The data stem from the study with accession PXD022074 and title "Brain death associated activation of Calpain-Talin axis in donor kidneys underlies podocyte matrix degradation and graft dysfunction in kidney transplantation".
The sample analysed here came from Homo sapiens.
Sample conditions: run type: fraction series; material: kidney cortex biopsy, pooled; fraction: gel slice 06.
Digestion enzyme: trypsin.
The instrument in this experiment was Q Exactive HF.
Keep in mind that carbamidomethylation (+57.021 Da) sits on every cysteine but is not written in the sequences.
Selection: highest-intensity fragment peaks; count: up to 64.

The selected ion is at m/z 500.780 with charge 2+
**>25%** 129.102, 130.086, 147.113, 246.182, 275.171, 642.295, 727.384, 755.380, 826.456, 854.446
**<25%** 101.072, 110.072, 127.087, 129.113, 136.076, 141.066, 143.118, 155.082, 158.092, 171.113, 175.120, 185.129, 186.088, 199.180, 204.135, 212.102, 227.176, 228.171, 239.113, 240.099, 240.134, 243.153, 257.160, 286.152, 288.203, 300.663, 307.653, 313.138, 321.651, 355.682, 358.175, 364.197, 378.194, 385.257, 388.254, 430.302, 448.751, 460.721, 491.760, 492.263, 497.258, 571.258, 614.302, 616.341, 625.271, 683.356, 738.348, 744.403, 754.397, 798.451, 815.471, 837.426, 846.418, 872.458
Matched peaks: 147.113 y1 | 246.182 y2 | 430.302 y4 | 815.471 y7 | 186.088 b2 | 571.258 b5 | 642.295 b6 | 321.651 b6²⁺ | 755.380 b7 | 378.194 b7²⁺ | 854.446 b8 | 129.102 y1-H2O | 130.086 y1-NH3 | 228.171 y2-H2O | 798.451 y7-NH3 | 625.271 b6-NH3 | 313.138 b6-NH3²⁺ | 738.348 b7-NH3 | 837.426 b8-NH3 | 158.092 a2 | 614.302 a6 | 727.384 a7 | 826.456 a8 | 492.263 parent-NH3²⁺ | 185.129 AL internal | 129.113 imm(R)
Suggested sequence: NANRDALVK
Conf.: confident, 99%
Runners-up: none
Modifications: none | Calculated monoisotopic mass: 999.5461 Da | Intensity explained: 73% | Bonds covered: 5 of 8 | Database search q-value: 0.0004 | Measured neutral mass: 999.545 Da